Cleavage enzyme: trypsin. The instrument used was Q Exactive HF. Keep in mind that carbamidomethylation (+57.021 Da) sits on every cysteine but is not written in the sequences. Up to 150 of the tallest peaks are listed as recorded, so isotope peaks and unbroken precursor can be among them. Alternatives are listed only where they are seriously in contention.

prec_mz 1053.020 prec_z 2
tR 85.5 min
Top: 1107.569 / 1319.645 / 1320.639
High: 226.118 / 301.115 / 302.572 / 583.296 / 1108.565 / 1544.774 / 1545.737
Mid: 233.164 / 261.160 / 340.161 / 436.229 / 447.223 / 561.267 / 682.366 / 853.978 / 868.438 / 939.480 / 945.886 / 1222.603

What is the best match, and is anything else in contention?
FLGENPQPDPAAWVFGFGR 99%

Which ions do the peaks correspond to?
436.229 is y4+ | 583.296 is y5+ | 682.366 is y6+ | 868.438 is y7+ | 939.480 is y8+ | 1107.569 is y10+ | 1222.603 is y11+ | 1319.645 is y12+ | 1544.774 is y14+ | 261.160 is b2+ | 447.223 is b4+ | 561.267 is b5+ | 233.164 is a2+ | 226.118 is int. PQ | 301.115 is int. GEN | 340.161 is int. NPQ | 1108.565 is y10+ isotope | 1320.639 is y12+ isotope